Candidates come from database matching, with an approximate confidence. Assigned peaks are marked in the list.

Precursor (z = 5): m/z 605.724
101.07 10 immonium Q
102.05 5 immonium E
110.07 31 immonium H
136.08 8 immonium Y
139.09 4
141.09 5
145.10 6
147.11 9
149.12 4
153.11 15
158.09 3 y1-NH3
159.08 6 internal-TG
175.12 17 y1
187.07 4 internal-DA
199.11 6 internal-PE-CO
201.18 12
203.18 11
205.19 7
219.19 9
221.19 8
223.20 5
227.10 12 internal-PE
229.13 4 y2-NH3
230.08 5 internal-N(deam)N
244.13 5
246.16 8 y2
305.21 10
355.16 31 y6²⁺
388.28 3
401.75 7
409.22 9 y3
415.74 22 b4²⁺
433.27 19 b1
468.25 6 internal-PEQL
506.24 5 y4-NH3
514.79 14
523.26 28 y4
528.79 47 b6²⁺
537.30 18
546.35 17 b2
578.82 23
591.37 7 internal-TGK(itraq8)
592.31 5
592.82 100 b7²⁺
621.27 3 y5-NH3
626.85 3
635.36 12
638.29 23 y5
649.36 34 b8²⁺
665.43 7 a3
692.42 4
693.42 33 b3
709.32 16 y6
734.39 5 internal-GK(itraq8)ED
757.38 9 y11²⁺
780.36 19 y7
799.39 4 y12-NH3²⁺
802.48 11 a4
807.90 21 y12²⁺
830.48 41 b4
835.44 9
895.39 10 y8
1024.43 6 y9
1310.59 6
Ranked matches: {"(itraq8)-QLFHPEQLITGK(itraq8)EDAAN(deam)NYAR": 0.98}
Modifications: an iTRAQ 8-plex tag on the N-terminus, an iTRAQ 8-plex tag on K12 and deamidation on N17
Formula: C120[13C]14H210N36[15N]2O41
Calculated monoisotopic mass: 3023.5926 Da
Intensity explained: 75%
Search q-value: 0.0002
Neutral mass: 3023.584 Da
Order not fixed by the main ion series: P5-E6, G11-K12

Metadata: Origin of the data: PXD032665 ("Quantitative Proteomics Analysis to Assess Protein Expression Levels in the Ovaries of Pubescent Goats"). In terms of species, the sample is from Capra hircus. Experimental condition: strain: Anhui white goat; material: ovary; itraq mix: prepubertal and pubertal ovaries. The proteins were cleaved with trypsin. Instrument for these spectra: Q Exactive HF.